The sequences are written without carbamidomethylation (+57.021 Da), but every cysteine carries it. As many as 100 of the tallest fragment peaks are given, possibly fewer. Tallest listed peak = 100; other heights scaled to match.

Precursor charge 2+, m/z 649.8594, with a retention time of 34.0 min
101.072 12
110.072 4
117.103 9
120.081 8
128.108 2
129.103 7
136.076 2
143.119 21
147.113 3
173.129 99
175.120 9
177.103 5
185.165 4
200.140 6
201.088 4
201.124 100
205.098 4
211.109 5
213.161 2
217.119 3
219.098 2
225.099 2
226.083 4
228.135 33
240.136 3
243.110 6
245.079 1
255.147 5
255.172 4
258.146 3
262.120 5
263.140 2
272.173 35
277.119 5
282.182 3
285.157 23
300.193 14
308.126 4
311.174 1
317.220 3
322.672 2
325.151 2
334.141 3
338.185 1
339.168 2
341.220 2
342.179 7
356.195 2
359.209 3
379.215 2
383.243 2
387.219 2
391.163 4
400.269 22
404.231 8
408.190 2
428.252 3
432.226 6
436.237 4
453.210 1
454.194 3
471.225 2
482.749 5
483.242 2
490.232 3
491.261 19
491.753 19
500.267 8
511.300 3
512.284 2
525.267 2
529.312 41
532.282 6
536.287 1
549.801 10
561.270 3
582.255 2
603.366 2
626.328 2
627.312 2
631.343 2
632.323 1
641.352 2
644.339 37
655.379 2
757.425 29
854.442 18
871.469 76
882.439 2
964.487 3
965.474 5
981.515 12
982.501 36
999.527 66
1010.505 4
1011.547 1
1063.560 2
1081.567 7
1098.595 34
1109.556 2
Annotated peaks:
101.07 Q immonium
173.13 a2
175.12 y1
185.17 int LV-CO
200.14 int VQ-CO
201.12 b2
213.16 int LV
228.14 int VQ
240.14 int EK-H2O
243.11 int QN
245.08 int DE
255.15 y2-NH3
258.15 int EK
272.17 y2
282.18 b3-H2O
300.19 b3
322.67 y5^2
341.22 int LVQ
342.18 int VQN
356.20 int QNL
379.22 y6^2
383.24 y3-NH3
400.27 y3
428.25 b4
436.24 y7^2
471.23 int QNLD
491.26 y8-H2O^2
491.75 y8-NH3^2
500.27 y8^2
511.30 y4-H2O
512.28 y4-NH3
525.27 b5-NH3
529.31 y4
549.80 y9^2
626.33 y5-H2O
627.31 y5-NH3
641.35 precursor-NH3^2
644.34 y5
655.38 b6
757.43 y6
854.44 y7-NH3
871.47 y7
981.52 y8-H2O
982.50 y8-NH3
999.53 y8
1081.57 y9-NH3
1098.60 y9
Likeliest peptide: SLVQNLDEKPR
Chance of being right: 0.99
Modified residues: none; Precursor error: +4.0 ppm; Matched intensity: 79%

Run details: The sample under study is from Homo sapiens. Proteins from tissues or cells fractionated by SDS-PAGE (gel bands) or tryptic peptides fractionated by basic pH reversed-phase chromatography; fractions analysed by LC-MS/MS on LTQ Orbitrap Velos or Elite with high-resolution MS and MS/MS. The spectra were recorded with HCD fragmentation.